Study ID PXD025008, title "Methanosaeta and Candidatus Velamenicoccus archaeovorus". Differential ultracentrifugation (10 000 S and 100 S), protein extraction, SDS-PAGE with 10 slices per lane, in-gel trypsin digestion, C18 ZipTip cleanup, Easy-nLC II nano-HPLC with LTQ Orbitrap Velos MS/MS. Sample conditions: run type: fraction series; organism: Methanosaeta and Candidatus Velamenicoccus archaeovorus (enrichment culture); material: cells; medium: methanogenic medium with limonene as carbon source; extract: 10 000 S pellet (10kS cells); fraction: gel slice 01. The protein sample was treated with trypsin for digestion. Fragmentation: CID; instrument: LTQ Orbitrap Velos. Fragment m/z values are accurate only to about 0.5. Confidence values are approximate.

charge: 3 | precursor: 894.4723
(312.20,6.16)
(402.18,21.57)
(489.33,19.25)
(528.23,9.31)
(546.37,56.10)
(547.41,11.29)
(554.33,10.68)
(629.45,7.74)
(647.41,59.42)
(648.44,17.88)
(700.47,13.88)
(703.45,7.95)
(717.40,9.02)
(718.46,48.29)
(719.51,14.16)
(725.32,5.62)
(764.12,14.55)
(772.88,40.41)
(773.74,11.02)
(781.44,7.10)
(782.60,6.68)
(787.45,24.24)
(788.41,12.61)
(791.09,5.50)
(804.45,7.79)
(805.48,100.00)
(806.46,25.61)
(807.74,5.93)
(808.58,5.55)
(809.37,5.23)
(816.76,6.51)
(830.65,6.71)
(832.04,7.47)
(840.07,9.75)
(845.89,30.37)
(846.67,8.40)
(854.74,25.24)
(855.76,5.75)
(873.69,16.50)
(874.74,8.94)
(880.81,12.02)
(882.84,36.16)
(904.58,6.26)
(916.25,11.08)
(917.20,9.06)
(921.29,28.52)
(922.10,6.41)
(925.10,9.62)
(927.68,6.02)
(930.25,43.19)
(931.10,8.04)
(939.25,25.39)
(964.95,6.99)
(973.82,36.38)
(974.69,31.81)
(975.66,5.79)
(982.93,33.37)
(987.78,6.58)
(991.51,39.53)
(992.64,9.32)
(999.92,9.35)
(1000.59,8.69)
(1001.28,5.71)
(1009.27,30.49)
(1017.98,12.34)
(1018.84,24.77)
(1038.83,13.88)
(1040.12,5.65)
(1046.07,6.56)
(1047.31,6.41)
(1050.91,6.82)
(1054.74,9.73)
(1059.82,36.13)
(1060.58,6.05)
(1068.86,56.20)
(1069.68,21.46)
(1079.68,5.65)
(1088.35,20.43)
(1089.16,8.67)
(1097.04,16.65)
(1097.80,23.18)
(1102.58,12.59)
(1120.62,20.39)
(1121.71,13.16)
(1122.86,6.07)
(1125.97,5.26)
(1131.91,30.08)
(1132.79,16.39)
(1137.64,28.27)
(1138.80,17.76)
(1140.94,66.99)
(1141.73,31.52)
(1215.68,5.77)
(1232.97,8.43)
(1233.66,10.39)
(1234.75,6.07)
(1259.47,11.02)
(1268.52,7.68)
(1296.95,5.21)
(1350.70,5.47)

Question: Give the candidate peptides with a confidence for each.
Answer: VKYLAQGTLYPDVIESVSATGSPSAK
Certainty: 99%

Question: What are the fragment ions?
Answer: 402.18 = y4, 489.33 = y5, 546.37 = y6, 547.41 = y6+i, 629.45 = y7-H2O, 647.41 = y7, 648.44 = y7+i, 700.47 = y8-H2O, 703.45 = b6, 718.46 = y8, 719.51 = y8+i, 764.12 = y16-H2O^2, 772.88 = y16^2, 781.44 = b14^2, 787.45 = y9-H2O, 805.48 = y9, 806.46 = y9+i, 845.89 = b15^2, 854.74 = y17^2, 904.58 = y10, 930.25 = b17-H2O^2, 939.25 = b17^2, 973.82 = b18-H2O^2, 982.93 = b18^2, 991.51 = y11, 992.64 = y11+i, 1009.27 = b19-H2O^2, 1017.98 = b19^2, 1059.82 = b20-H2O^2, 1068.86 = b20^2, 1088.35 = b21-H2O^2, 1097.04 = b21^2, 1102.58 = y12-H2O, 1120.62 = y12, 1121.71 = y12+i, 1140.94 = b22^2, 1215.68 = y13-H2O, 1232.97 = b24^2, 1233.66 = y13

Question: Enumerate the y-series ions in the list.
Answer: y4, y5, y6, y7, y8, y9, y10, y11, y12, y13, y16 and y17.

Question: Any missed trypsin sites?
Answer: 1: after K2.

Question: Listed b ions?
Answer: b6, b14, b15, b17, b18, b19, b20, b21, b22 and b24.